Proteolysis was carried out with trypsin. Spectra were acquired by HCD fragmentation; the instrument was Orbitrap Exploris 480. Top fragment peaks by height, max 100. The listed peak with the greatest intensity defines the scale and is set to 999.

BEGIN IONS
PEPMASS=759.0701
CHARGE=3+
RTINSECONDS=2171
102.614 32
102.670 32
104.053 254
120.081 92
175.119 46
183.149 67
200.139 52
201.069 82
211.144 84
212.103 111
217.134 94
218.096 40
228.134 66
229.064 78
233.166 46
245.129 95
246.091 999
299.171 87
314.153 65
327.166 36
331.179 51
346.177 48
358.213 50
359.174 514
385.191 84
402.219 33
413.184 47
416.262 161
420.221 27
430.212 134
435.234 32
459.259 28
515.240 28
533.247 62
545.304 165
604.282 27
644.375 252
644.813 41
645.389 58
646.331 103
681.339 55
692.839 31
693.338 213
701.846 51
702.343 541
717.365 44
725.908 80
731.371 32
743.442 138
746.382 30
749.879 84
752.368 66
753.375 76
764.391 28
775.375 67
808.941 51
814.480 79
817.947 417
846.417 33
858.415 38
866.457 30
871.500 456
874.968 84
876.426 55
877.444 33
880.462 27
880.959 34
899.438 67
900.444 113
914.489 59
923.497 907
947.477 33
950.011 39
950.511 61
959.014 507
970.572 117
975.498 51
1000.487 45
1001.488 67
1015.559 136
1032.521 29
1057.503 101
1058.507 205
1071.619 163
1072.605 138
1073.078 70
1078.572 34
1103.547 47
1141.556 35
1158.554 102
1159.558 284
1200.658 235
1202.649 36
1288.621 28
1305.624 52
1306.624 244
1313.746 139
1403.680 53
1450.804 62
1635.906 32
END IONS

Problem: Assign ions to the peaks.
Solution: 175.12 -> y1 +R, 416.26 -> y4 +GIA, 545.30 -> y5 +E, 644.38 -> y6 +V, 743.44 -> y7 +V, 814.48 -> y8 +A, 871.50 -> y9 +G, 970.57 -> y10 +V, 1071.62 -> y11 +T, 1200.66 -> y12 +E, 1313.75 -> y13 +L, 1450.80 -> y14 +H, 725.91 -> y14++, 817.95 -> y16++ +PS, 874.97 -> y17++ +N, 923.50 -> y18++ +P, 959.01 -> y19++ +A, 1015.56 -> y20++ +I, 246.09 -> b2 +MN, 359.17 -> b3 +I, 430.21 -> b4 +A, 1305.62 -> b12, 808.94 -> y16-H2O++, 866.46 -> y17-NH3++, 914.49 -> y18-H2O++, 950.01 -> y19-H2O++, 229.06 -> b2-NH3, 413.18 -> b4-NH3, 1058.51 -> b10-NH3, 218.10 -> a2, 331.18 -> a3, 402.22 -> a4, 200.14 -> int. NI-CO, 212.10 -> int. PN, 228.13 -> int. NI, 299.17 -> int. NIA, 435.23 -> int. PSHL, 533.25 -> int. PNPSH, 646.33 -> int. PNPSHL, 104.05 -> imm M, 950.51 -> y19-H2O++ 13C

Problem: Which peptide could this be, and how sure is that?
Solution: {"MNIAPNPSHLETVGAVVEGIAR": 0.99}
Looks chimeric with: IPFTGTFANFSTGR (2+), giving 211.14 -> b2, 358.21 -> b3, 420.22 -> y4, 459.26 -> b4, 752.37 -> y7, 899.44 -> y8, 1000.49 -> y9, 1057.50 -> y10, 1158.55 -> y11